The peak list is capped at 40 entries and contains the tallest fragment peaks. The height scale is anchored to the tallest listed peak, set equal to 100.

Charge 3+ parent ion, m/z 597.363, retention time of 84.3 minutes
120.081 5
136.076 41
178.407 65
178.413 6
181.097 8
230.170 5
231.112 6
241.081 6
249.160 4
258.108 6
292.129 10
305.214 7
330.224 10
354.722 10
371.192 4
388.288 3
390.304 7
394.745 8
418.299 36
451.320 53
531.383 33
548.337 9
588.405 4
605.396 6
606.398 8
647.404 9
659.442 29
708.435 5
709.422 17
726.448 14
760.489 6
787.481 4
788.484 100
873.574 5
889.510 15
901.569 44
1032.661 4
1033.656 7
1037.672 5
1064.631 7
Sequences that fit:
#1 (tmtpro)-ILQELYQFK(tmtpro) (almost certain)
PTMs: a TMTpro tag on the N-terminus and a TMTpro tag on K9; Explained intensity: 71%; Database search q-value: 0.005; Source protein: UPF0489 protein C5orf22 (C5orf22, Q49AR2); Measured neutral mass: 1789.067 Da; Residues the ladder does not order: Q7-F8
Ions assigned: {"y1": 451.320, "y3": 726.448, "y4": 889.510, "b1": 418.299, "b2": 531.383, "b3": 659.442, "b4": 788.484, "b5": 901.569, "b6": 1064.631, "y3-H2O": 708.435, "y3-NH3": 709.422, "a1": 390.304, "a4": 760.489, "a5": 873.574, "int QE": 258.108, "int YQ": 292.129, "int LQE": 371.192, "immonium F": 120.081, "immonium Y": 136.076, "tag ion": 305.214}

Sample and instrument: This one is from Homo sapiens. Conditions of this sample: strain: HCT116; material: cell lysate; extract: soluble fraction after 48-58 °C heat gradient; multiplexed treatments: water control, O-acetyl-ADP-ribose, ADP-ribose, nicotinamide, NAD, AMP (1 mM each). Digestion of the proteins employed trypsin. Tandem mass spectra were obtained on Orbitrap Fusion Lumos by means of HCD fragmentation.